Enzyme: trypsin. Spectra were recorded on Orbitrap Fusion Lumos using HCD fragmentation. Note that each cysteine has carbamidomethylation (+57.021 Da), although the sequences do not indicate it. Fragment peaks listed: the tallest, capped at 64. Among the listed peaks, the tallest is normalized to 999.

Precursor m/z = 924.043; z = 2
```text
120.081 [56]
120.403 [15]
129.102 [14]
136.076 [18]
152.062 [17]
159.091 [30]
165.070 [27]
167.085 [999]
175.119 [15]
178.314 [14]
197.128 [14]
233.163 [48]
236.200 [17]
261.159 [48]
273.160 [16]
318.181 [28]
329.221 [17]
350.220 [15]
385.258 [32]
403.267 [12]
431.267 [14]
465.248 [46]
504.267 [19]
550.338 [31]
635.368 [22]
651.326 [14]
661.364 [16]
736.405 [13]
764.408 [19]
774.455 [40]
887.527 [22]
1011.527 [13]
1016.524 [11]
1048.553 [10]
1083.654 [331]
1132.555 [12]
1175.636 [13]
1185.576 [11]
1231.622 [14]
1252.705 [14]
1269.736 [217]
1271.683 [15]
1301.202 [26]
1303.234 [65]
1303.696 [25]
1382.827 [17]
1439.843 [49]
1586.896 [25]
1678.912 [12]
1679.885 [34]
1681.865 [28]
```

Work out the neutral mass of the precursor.
That works out to 1846.071 Da: (m/z − 1.00728) × 2.

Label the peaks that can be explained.
1083.654 (y9) | 1269.736 (y10) | 120.081 (immonium F) | 1439.843 (y12) | 233.163 (a2) | 261.159 (b2) | 465.248 (b4) | 774.455 (y6) | 385.258 (y3) | 159.091 (immonium W) | 318.181 (internal LFG) | 1586.896 (y13) | 887.527 (y7) | 635.368 (y10^2) | 764.408 (b6) | 1382.827 (y11) | 661.364 (y5) | 175.119 (y1) | 1252.705 (y10-NH3) | 431.267 (internal LFGI)

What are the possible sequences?
FLFGIWPVILFEPLR
Certainty: 90%

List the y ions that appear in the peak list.
y1, y3, y5, y6, y7, y9, y10, y11, y12 and y13.

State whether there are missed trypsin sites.
Count: 0.

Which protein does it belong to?
Alkaline ceramidase 3 (ACER3, Q9NUN7), residues 251 to 265.